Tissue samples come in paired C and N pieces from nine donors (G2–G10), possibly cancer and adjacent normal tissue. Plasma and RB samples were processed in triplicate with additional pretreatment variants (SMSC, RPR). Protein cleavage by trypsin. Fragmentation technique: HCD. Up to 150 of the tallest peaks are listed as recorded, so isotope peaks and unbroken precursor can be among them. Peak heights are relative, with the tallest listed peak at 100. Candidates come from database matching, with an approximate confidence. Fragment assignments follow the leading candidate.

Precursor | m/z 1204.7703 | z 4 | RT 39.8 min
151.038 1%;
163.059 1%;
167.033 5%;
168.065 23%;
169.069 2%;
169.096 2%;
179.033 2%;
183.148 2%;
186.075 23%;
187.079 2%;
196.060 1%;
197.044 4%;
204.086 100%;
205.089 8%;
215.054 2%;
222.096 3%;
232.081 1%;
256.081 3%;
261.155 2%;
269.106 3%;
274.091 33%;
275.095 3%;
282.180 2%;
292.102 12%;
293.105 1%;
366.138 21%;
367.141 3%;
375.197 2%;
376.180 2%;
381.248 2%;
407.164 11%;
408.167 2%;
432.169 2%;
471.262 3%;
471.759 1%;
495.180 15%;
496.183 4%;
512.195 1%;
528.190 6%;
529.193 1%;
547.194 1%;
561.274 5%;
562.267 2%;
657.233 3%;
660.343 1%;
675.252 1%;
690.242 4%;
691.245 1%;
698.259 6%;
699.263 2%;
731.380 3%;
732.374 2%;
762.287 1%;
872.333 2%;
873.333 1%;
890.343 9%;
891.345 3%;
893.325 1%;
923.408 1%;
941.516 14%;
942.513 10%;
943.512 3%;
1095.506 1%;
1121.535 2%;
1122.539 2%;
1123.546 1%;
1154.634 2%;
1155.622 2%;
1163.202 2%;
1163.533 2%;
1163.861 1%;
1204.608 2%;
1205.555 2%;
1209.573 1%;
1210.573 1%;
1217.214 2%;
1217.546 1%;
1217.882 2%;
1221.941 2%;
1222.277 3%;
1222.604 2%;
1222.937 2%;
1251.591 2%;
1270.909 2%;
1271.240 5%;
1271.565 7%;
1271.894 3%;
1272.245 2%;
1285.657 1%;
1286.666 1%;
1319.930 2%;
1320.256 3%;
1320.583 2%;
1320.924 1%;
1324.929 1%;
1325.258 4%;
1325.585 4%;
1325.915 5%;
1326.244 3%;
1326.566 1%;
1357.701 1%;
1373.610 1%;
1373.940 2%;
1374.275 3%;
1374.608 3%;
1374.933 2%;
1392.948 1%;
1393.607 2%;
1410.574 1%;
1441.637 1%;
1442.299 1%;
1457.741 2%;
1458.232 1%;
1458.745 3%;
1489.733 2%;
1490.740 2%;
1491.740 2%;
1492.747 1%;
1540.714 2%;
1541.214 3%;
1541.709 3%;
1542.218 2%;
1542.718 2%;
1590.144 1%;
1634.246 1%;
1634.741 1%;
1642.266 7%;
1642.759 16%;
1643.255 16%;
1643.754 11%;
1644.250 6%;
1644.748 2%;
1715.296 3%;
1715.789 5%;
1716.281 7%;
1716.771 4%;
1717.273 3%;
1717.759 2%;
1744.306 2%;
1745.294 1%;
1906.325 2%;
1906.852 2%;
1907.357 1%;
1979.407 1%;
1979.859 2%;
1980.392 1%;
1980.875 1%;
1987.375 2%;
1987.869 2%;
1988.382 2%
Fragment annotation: 261.16 y3 +GGK, 375.20 y4 +N, 561.27 y5 +W, 660.34 y6 +V, 731.38 y7 +A, 941.52 y9 +PI, 471.26 y9++, 1154.63 y11 +NV, 1285.66 y12 +M, 1457.74 y14 +TA, 269.11 b2 +MH, 432.17 b3 +Y, 547.19 b4 +D, 675.25 b5 +Q, 762.29 b6 +S, 890.34 b7 +Q, 1410.57 b11, 872.33 b7-H2O, 168.07 oxonium HexNAc-2H2O, 186.08 oxonium HexNAc-H2O, 204.09 oxonium HexNAc, 274.09 oxonium NeuAc-H2O, 292.10 oxonium NeuAc, 366.14 oxonium HexHexNAc, 512.20 oxonium HexHexNAcFuc, 528.19 oxonium Hex2HexNAc, 657.23 oxonium HexHexNAcNeuAc, 1270.91 Y4+++, 1324.93 Y5+++, 1540.71 Y0++, 1642.27 Y1++, 1715.30 Y1+Fuc++, 282.18 internal-PIA, 381.25 internal-VPIA, 169.07 oxonium HexNAc-2H2O isotope, 187.08 oxonium HexNAc-H2O isotope, 205.09 oxonium HexNAc isotope, 275.10 oxonium NeuAc-H2O isotope, 293.11 oxonium NeuAc isotope, 367.14 oxonium HexHexNAc isotope, 529.19 oxonium Hex2HexNAc isotope, 873.33 b7-H2O isotope, 891.35 b7 isotope, 942.51 y9 isotope, 943.51 y9 2nd isotope, 1271.24 Y4+++ isotope, 1271.57 Y4+++ 2nd isotope, 1271.89 Y4+++ 3rd isotope, 1286.67 y12 isotope, 1325.26 Y5+++ isotope, 1325.59 Y5+++ 2nd isotope, 1325.92 Y5+++ 3rd isotope, 1458.75 y14 isotope, 1541.21 Y0++ isotope, 1541.71 Y0++ 2nd isotope, 1542.22 Y0++ 3rd isotope, 1642.76 Y1++ isotope, 1643.26 Y1++ 2nd isotope, 1643.75 Y1++ 3rd isotope, 1715.79 Y1+Fuc++ isotope, 1716.28 Y1+Fuc++ 2nd isotope, 1716.77 Y1+Fuc++ 3rd isotope
Best hit: MHYDQSQPPYYN(HexNAc4Hex3Fuc1NeuAc1)VTAMNVPIAVWNGGK, 90%
PTMs: an N-glycan of composition HexNAc4Hex3Fuc1NeuAc1 on N12
Formula: C206H311N41O87S2
Backbone bonds with an ion: 16 of 26
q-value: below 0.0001
Stretches of unproven order: M1-H2, P8-Y11, N12-V13, T14-A15, N17-V18, P19-I20, G25-K27